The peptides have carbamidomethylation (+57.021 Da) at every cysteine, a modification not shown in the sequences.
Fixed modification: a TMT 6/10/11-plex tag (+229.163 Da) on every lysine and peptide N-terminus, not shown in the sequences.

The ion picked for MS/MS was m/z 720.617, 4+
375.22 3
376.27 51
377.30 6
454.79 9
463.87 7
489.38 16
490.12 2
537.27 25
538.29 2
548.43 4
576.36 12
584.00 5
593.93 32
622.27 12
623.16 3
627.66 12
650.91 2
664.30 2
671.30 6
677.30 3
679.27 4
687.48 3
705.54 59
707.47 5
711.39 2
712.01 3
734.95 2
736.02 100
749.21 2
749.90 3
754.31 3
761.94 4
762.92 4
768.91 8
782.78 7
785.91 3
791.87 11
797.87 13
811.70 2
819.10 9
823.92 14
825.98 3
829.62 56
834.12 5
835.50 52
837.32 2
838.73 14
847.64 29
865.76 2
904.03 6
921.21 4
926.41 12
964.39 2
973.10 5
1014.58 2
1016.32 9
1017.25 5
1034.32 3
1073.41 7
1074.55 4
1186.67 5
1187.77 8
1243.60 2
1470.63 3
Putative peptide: SPPY(ph)TAFLGNLPYDVTEESIK
Estimated probability: 0.90
Other possibilities: S(ph)PPYTAFLGNLPYDVTEESIK, probability 0.10
The fragments leave the site open.
Modifications: phosphorylation on Y4
Formula: C124[13C]8H202N25[15N]2O42P
Organism: Homo sapiens
Residues the ladder does not order: S1-Y4, T5-A6, P12-V15, T16-E18
Peak labels (top candidate): b11(2+) 736.02, y10(2+) or y4 705.54, y1 376.27, b8(2+) 593.93, y13(2+) 847.64, b7(2+) 537.27, y2 489.38, y13-H2O(2+) or y13-NH3(2+) 838.73, b9(2+) 622.27, b6 926.41, y3 576.36, y12(2+) 819.10, b7 1073.41, y14(2+) 904.03, y1 13C 377.30, b15(2+) 973.10, b8 1186.67, y11(2+) 761.94, b7 13C 1074.55, b10(2+) 679.27, y4-H2O 687.48, b4 754.31, b11 1470.63, b5-H2O 837.32, b16-H2O(2+) 1014.58, b9 1243.60

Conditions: This sample is of Homo sapiens origin. Experimental condition: strain: HEK293T; material: cells; extract: phosphopeptide enrichment (Fe-NTA); fraction: 6. Peptides were produced with trypsin as the protease. Recorded with CID fragmentation (instrument: Orbitrap Fusion Lumos). Fragment masses are of low resolution, good to about 0.5 m/z.